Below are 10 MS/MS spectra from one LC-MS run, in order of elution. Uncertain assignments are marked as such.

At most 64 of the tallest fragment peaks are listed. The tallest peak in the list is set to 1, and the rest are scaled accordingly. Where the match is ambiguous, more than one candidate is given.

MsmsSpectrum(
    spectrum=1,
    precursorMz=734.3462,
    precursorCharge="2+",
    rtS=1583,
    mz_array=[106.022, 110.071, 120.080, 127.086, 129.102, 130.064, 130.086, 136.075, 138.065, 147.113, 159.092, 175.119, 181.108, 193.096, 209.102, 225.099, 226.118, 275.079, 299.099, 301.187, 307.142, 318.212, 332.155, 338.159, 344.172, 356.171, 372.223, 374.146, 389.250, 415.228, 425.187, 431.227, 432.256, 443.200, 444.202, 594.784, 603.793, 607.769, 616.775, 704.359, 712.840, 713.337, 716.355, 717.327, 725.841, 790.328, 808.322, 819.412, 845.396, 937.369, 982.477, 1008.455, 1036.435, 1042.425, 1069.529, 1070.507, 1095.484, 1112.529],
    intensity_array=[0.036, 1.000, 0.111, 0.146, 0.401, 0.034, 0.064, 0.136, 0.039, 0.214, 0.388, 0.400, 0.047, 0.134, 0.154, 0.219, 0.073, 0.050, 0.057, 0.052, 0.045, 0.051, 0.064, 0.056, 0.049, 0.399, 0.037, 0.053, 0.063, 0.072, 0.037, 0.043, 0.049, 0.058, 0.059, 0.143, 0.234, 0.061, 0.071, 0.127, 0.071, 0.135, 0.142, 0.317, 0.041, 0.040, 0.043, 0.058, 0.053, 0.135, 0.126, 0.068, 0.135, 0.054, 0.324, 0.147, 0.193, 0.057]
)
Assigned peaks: 147.113 -> y1, 318.212 -> y2, 432.256 -> y3, 1112.529 -> y9, 356.171 -> b3, 443.200 -> b4, 808.322 -> b7, 937.369 -> b8, 1036.435 -> b9, 129.102 -> y1-H2O, 130.086 -> y1-NH3, 301.187 -> y2-NH3, 415.228 -> y3-NH3, 845.396 -> y7-NH3, 1008.455 -> y8-NH3, 1095.484 -> y9-NH3, 616.775 -> y10-NH3^2, 338.159 -> b3-H2O, 425.187 -> b4-H2O, 725.841 -> precursor-NH3^2, 181.108 -> internal-AH-CO, 209.102 -> internal-AH, 225.099 -> internal-HS, 110.071 -> imm. H, 120.080 -> imm. F, 136.075 -> imm. Y
Top candidate: FAHSYSDEVNK(carb)K
P(correct): 90%
Runners-up: none
Backbone bonds with an ion: 7 of 11
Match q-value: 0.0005
Neutral mass: 1466.678 Da
Residues whose order the peaks leave open: F1-H3, Y5-D7

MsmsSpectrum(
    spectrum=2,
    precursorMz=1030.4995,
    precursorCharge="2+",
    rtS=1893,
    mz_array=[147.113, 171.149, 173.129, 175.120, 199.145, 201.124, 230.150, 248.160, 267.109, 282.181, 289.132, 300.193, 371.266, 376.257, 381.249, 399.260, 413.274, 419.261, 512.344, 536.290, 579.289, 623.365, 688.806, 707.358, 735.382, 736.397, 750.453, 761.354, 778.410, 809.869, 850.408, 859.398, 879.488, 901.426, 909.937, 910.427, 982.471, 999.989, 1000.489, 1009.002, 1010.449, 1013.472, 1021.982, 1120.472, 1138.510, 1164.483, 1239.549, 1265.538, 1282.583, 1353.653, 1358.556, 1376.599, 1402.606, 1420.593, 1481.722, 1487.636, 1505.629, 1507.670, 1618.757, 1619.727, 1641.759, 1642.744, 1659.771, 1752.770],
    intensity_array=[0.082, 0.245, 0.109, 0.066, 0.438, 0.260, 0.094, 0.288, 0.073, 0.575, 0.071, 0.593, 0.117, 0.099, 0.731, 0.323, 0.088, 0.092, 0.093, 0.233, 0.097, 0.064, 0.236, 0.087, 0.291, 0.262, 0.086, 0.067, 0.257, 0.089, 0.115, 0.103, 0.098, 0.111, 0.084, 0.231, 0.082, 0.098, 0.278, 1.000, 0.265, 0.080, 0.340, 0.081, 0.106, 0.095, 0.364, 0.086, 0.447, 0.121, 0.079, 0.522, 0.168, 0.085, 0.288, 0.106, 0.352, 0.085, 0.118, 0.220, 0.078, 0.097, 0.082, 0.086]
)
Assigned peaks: no assignments
Top candidate: unknown
Neutral mass: 2058.984 Da

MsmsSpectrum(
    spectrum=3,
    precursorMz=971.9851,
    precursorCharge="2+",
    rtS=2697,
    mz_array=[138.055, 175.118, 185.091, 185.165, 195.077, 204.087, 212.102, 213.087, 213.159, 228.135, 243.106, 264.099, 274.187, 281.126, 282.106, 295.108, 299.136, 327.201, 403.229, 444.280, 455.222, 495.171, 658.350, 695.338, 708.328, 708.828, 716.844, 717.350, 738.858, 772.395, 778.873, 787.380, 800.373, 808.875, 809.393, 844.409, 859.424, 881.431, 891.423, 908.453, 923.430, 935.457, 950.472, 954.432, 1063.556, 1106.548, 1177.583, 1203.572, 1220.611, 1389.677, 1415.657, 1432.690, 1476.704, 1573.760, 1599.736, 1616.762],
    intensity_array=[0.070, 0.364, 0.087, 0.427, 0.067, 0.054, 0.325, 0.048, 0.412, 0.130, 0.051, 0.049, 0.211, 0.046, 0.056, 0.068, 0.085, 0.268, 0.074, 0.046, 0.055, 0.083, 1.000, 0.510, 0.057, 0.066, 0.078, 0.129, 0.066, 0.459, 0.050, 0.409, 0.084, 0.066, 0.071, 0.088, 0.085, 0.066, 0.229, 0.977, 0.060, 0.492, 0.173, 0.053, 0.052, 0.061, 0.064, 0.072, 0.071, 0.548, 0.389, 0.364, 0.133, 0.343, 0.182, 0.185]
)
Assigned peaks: no assignments
Top candidate: no confident match
Neutral mass: 1941.956 Da

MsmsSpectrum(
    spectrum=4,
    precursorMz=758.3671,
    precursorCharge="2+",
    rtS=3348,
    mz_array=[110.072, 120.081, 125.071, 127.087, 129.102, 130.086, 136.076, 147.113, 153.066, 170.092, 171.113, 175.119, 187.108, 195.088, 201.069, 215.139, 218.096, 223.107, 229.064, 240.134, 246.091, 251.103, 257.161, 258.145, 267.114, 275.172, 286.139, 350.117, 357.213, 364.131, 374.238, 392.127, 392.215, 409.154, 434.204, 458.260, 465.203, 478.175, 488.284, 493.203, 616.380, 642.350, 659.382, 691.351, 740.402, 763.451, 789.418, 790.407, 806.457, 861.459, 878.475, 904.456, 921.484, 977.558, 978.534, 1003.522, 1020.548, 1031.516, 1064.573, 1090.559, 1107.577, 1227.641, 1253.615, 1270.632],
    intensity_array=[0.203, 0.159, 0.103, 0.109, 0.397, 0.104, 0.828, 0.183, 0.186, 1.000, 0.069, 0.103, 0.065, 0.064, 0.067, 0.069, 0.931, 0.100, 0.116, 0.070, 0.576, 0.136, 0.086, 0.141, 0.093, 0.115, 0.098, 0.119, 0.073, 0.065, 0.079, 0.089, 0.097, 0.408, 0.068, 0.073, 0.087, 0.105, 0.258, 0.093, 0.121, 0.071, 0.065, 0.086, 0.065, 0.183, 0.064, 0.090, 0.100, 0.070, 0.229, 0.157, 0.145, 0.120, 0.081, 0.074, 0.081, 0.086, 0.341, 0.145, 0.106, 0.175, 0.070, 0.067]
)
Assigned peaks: 147.113 -> y1, 275.172 -> y2, 374.238 -> y3, 488.284 -> y4, 659.382 -> y5, 806.457 -> y6, 921.484 -> y7, 1020.548 -> y8, 1107.577 -> y9, 1270.632 -> y10, 246.091 -> b2, 409.154 -> b3, 129.102 -> y1-H2O, 130.086 -> y1-NH3, 257.161 -> y2-H2O, 258.145 -> y2-NH3, 357.213 -> y3-NH3, 642.350 -> y5-NH3, 789.418 -> y6-NH3, 904.456 -> y7-NH3, 1003.522 -> y8-NH3, 1090.559 -> y9-NH3, 1253.615 -> y10-NH3, 229.064 -> b2-NH3, 392.127 -> b3-NH3, 478.175 -> b4-H2O, 218.096 -> a2, 187.108 -> internal-SV, 223.107 -> internal-YS-CO, 251.103 -> internal-YS, 434.204 -> internal-DFK(carb), 120.081 -> imm. F, 136.076 -> imm. Y
Top candidate: NMYSVDFK(carb)NVQK
P(correct): 85%
Runners-up: none
Backbone bonds with an ion: 10 of 11
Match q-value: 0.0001
Neutral mass: 1514.720 Da
Residues whose order the peaks leave open: N1-M2

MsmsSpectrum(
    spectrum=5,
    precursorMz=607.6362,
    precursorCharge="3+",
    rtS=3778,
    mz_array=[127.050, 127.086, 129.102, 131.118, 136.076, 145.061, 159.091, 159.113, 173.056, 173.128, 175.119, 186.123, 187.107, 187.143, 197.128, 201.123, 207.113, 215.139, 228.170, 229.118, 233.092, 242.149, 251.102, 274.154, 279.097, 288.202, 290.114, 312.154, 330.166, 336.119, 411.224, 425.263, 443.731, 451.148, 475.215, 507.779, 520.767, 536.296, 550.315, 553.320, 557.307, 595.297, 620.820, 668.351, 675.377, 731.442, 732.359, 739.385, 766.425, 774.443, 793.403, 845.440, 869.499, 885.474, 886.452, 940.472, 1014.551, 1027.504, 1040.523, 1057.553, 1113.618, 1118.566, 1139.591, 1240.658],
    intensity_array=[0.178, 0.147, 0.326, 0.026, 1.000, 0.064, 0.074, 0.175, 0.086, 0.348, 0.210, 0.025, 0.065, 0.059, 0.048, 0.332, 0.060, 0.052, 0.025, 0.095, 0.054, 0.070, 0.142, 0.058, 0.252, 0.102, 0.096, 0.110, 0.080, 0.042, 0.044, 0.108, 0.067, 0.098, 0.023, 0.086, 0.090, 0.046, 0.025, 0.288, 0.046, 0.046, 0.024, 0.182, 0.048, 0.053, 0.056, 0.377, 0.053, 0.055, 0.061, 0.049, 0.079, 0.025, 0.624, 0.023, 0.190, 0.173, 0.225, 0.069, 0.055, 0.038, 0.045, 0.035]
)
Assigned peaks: no assignments
Top candidate: unidentified
Neutral mass: 1819.887 Da

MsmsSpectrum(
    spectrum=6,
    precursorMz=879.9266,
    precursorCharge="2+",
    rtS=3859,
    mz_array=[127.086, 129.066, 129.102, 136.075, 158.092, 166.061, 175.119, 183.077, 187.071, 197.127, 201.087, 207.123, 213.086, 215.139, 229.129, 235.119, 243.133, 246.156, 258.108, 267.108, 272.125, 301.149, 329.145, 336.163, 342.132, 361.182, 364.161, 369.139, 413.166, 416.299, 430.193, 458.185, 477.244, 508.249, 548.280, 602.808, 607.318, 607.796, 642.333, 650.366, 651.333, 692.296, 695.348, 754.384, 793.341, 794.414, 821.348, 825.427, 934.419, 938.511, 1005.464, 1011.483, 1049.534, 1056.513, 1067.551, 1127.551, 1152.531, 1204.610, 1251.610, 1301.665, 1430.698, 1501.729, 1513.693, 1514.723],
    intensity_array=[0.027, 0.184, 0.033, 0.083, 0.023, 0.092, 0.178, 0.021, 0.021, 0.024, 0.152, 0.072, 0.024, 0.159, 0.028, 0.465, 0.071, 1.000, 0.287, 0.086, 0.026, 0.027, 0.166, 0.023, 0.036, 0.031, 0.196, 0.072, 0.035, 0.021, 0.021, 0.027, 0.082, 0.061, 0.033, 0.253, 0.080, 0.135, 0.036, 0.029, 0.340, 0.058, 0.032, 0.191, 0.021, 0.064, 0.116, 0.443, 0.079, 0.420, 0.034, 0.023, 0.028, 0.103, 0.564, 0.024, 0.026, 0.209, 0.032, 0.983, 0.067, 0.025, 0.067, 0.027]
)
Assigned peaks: no assignments
Top candidate: unknown
Neutral mass: 1757.839 Da

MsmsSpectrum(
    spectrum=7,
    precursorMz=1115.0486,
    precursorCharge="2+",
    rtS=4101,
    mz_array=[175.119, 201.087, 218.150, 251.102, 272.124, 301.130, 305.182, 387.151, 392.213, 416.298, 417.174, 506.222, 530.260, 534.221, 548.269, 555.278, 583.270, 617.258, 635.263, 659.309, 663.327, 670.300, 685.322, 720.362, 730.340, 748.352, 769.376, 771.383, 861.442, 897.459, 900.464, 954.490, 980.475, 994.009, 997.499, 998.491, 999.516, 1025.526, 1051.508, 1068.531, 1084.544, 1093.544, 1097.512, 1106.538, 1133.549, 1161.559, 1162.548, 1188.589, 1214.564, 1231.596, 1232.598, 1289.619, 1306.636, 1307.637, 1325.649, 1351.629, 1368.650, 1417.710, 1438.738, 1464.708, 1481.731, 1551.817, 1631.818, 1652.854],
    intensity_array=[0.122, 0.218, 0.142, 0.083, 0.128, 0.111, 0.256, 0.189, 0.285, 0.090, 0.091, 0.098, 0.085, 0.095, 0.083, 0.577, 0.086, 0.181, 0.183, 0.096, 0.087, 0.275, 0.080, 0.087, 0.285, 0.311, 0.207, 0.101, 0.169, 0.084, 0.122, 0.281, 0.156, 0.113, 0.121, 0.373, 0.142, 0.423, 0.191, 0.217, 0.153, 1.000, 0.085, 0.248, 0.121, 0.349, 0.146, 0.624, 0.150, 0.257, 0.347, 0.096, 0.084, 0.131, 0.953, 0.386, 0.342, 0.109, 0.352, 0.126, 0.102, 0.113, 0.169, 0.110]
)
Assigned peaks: 218.150 -> y2, 305.182 -> y3, 392.213 -> y4, 555.278 -> y5, 670.300 -> y6, 769.376 -> y7, 997.499 -> y9, 1068.531 -> y10, 1231.596 -> y11, 1368.650 -> y12, 1481.731 -> y13, 201.087 -> b2, 272.124 -> b3, 387.151 -> b4, 534.221 -> b5, 635.263 -> b6, 748.352 -> b7, 861.442 -> b8, 998.491 -> b9, 1161.559 -> b10, 1232.598 -> b11, 1289.619 -> b12, 1051.508 -> y10-NH3, 1351.629 -> y12-NH3, 1464.708 -> y13-NH3, 617.258 -> b6-H2O, 730.340 -> b7-H2O, 980.475 -> b9-H2O, 506.222 -> a5, 720.362 -> a7, 1106.538 -> precursor-NH3^2, 251.102 -> internal-YS, 301.130 -> internal-HY
Top candidate: AEADFTLIHYAGK(carb)VDYSSAK
P(correct): 90%
Runners-up: none
Backbone bonds with an ion: 17 of 19
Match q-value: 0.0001
Neutral mass: 2228.083 Da
Residues whose order the peaks leave open: A1-E2, A19-K20

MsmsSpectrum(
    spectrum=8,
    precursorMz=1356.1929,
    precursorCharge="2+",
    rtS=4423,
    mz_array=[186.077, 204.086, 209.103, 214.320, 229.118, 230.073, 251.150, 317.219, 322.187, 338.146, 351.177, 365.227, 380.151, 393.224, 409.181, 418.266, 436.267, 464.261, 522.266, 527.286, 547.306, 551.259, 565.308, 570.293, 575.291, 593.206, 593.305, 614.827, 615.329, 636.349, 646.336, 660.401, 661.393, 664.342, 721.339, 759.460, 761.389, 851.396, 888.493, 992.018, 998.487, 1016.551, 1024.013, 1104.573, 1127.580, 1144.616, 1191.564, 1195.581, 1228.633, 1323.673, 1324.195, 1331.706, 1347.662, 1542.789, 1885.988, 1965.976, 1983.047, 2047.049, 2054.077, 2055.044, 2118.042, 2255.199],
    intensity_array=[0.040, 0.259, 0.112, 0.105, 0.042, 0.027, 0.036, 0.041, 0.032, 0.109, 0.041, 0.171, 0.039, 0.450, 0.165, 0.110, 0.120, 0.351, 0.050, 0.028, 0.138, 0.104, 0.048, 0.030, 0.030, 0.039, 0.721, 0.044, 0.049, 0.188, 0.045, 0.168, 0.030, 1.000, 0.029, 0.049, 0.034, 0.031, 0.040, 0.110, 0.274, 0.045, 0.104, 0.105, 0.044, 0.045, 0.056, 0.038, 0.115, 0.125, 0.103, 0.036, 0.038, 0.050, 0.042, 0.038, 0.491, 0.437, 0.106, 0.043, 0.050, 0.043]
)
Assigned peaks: 317.219 -> y3, 418.266 -> y4, 547.306 -> y5, 660.401 -> y6, 759.460 -> y7, 888.493 -> y8, 1016.551 -> y9, 1144.616 -> y10, 2047.049 -> y18, 1024.013 -> y18^2, 2118.042 -> y19, 393.224 -> b4, 464.261 -> b5, 593.305 -> b6, 664.342 -> b7, 761.389 -> b8, 1104.573 -> b11, 1127.580 -> y10-NH3, 1542.789 -> y14-CH4SO, 1885.988 -> y17-CH4SO, 1983.047 -> y18-CH4SO, 992.018 -> y18-CH4SO^2, 2054.077 -> y19-CH4SO, 575.291 -> b6-H2O, 646.336 -> b7-H2O, 365.227 -> a4, 436.267 -> a5, 565.308 -> a6, 636.349 -> a7, 209.103 -> internal-HA, 229.118 -> internal-VE, 251.150 -> internal-IH, 322.187 -> internal-AIH, 338.146 -> internal-HAE, 409.181 -> internal-HAEA, 570.293 -> internal-PPFVE
Top candidate: AAIHAEAPPFVEM(ox)SVQQEVLETGIK at M+1
P(correct): 99%
Runners-up: none
Backbone bonds with an ion: 14 of 24
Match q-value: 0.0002
Neutral mass: 2710.371 Da (M+1 peak)
Residues whose order the peaks leave open: A1-H4, P9-V11, E12-V15, G23-K25

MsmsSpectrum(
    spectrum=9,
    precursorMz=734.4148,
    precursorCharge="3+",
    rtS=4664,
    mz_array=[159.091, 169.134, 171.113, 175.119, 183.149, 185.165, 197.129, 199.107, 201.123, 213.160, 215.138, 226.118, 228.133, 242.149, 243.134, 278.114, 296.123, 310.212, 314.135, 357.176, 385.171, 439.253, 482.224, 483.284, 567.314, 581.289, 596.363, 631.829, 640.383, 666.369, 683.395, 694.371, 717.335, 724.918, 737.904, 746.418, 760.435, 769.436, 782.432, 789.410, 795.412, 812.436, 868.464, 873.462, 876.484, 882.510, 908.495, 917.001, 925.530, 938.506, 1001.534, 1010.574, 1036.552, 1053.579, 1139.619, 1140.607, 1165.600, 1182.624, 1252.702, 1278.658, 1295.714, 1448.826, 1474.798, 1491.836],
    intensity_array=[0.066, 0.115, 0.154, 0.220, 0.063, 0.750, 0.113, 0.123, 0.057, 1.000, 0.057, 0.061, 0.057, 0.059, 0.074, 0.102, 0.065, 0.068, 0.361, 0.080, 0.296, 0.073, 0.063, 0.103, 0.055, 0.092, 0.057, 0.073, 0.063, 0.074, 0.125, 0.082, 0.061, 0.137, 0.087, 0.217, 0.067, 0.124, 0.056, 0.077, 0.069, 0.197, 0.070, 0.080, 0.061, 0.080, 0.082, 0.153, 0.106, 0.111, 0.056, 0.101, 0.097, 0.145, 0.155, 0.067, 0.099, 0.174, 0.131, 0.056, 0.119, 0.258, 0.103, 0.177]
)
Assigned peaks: 175.119 -> y1, 483.284 -> y3, 596.363 -> y4, 683.395 -> y5, 812.436 -> y6, 925.530 -> y7, 1053.579 -> y8, 1182.624 -> y9, 1295.714 -> y10, 1491.836 -> y12, 746.418 -> y12^2, 938.506 -> y16^2, 213.160 -> b2, 666.369 -> y5-NH3, 795.412 -> y6-NH3, 908.495 -> y7-NH3, 1036.552 -> y8-NH3, 1165.600 -> y9-NH3, 1474.798 -> y12-NH3, 737.904 -> y12-NH3^2, 185.165 -> a2, 169.134 -> internal-PV-CO, 171.113 -> internal-PT-CO, 197.129 -> internal-PV, 199.107 -> internal-PT, 201.123 -> internal-SL, 215.138 -> internal-LE-CO, 242.149 -> internal-QI, 243.134 -> internal-LE, 296.123 -> internal-PTD-H2O, 310.212 -> internal-VIP, 314.135 -> internal-PTD, 385.171 -> internal-PTDA, 439.253 -> internal-PVLE, 482.224 -> internal-PTDAP, 567.314 -> internal-PVLEQ
Top candidate: IVIPTDAPVLEQIESLHK(carb)R
P(correct): 90%
Runners-up: none
Backbone bonds with an ion: 12 of 18
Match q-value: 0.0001
Neutral mass: 2200.223 Da
Residues whose order the peaks leave open: I1-V2, P4-A7, P8-V9, H17-K18

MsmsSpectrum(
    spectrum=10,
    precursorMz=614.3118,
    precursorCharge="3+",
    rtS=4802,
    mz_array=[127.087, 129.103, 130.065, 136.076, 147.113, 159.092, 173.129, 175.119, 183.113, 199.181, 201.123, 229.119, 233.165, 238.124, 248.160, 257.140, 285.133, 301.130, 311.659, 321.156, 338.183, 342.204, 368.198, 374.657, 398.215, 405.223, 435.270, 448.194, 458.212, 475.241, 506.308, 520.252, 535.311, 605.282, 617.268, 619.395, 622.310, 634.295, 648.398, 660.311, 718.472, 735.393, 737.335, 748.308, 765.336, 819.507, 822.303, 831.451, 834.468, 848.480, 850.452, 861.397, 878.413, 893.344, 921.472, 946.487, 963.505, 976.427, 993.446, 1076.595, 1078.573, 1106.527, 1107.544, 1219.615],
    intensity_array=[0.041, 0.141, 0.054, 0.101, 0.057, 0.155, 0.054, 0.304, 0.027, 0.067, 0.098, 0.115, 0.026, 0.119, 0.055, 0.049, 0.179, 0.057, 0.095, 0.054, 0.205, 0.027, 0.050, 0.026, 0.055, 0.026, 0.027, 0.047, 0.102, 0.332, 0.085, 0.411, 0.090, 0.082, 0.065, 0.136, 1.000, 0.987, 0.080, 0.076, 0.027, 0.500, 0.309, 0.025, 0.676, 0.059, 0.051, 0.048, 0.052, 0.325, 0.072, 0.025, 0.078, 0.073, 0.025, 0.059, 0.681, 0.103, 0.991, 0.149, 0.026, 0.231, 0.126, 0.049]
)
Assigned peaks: 175.119 -> y1, 622.310 -> y5, 311.659 -> y5^2, 735.393 -> y6, 368.198 -> y6^2, 963.505 -> y8, 1076.595 -> y9, 765.336 -> b6, 878.413 -> b7, 1106.527 -> b9, 1219.615 -> b10, 605.282 -> y5-NH3, 946.487 -> y8-NH3, 748.308 -> b6-NH3, 374.657 -> b6-NH3^2, 861.397 -> b7-NH3, 737.335 -> a6, 342.204 -> internal-LVE
Top candidate: AS(ph)EQRLLVEIGSM(ox)RR
P(correct): 45%
Runners-up: none
Neutral mass: 1839.914 Da

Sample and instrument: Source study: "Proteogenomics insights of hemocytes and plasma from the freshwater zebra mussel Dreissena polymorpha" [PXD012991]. The biological material was derived from Dreissena polymorpha. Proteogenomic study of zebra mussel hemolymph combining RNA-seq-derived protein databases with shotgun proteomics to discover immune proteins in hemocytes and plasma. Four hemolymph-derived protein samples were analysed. enzyme=trypsin. Instrument = Q Exactive.